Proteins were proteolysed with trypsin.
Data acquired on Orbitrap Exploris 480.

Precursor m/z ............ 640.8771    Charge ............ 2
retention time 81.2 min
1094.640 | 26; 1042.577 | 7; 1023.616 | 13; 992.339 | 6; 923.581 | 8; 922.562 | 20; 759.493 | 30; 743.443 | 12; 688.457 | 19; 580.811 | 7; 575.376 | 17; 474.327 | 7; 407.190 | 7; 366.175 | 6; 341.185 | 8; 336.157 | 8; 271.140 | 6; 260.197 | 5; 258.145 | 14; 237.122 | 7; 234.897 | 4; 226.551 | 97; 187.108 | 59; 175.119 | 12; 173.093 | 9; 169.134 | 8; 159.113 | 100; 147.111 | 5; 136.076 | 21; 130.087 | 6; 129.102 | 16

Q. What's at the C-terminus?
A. Lysine (K)

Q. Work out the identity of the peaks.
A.
mz,ion
147.111,y1
260.197,y2
474.327,y4
575.376,y5
688.457,y6
759.493,y7
922.562,y8
1023.616,y9
1094.640,y10
187.108,b2
258.145,b3
129.102,y1-18
130.087,y1-17
341.185,b4-18
159.113,a2
173.093,int. AT
336.157,int. ATY
407.190,int. ATYA
136.076,imm Y

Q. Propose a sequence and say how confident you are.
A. SVATYAITTLLK [0.99]

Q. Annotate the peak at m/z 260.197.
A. m/z 260.197 is labelled y2, which refers to the last 2 residues (LK), charge 1+.

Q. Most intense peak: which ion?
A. m/z 159.113 represents a2, namely the first 2 residues (SV), charge 1+, minus CO.

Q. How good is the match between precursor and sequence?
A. Calculated m/z 640.8767 implies an error of +0.7 ppm.

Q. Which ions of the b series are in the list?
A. b2 and b3.